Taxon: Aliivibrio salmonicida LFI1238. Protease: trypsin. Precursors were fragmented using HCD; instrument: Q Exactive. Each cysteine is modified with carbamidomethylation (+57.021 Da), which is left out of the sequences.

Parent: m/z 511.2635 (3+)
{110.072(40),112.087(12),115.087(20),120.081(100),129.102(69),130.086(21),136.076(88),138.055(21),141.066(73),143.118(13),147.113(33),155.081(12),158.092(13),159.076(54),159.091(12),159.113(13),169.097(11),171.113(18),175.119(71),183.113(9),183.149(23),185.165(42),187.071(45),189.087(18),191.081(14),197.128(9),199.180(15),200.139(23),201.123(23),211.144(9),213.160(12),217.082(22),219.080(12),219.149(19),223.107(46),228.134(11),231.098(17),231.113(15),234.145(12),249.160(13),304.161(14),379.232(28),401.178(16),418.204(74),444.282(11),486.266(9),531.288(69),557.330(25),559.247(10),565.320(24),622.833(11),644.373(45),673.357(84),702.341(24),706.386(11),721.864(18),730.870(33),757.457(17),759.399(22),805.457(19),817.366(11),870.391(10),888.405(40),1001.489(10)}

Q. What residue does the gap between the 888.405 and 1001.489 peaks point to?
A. Subtraction gives 113.084, which matches the residue mass of leucine or isoleucine (L/I) (113.084).

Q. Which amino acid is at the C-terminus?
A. That is arginine (R).

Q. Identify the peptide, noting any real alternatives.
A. ADTDRLTDLLNER, 99%

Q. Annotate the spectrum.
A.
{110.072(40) unknown,112.087(12) immonium R-NH3,115.087(20) unknown,120.081(100) unknown,129.102(69) unknown,130.086(21) unknown,136.076(88) unknown,138.055(21) unknown,141.066(73) unknown,143.118(13) unknown,147.113(33) unknown,155.081(12) unknown,158.092(13) y1-NH3,159.076(54) a2,159.091(12) unknown,159.113(13) unknown,169.097(11) unknown,171.113(18) unknown,175.119(71) y1,183.113(9) unknown,183.149(23) unknown,185.165(42) unknown,187.071(45) b2,189.087(18) unknown,191.081(14) unknown,197.128(9) unknown,199.180(15) unknown,200.139(23) unknown,201.123(23) unknown,211.144(9) unknown,213.160(12) unknown,217.082(22) unknown,219.080(12) unknown,219.149(19) unknown,223.107(46) unknown,228.134(11) unknown,231.098(17) unknown,231.113(15) unknown,234.145(12) unknown,249.160(13) unknown,304.161(14) y2,379.232(28) unknown,401.178(16) y3-NH3,418.204(74) y3,444.282(11) unknown,486.266(9) int(TDRL),531.288(69) y4,557.330(25) unknown,559.247(10) b5,565.320(24) y9++,622.833(11) y10++,644.373(45) y5,673.357(84) y11++,702.341(24) unknown,706.386(11) unknown,721.864(18) y12-H2O++,730.870(33) y12++,757.457(17) unknown,759.399(22) y6,805.457(19) unknown,817.366(11) unknown,870.391(10) b8-H2O,888.405(40) b8,1001.489(10) b9}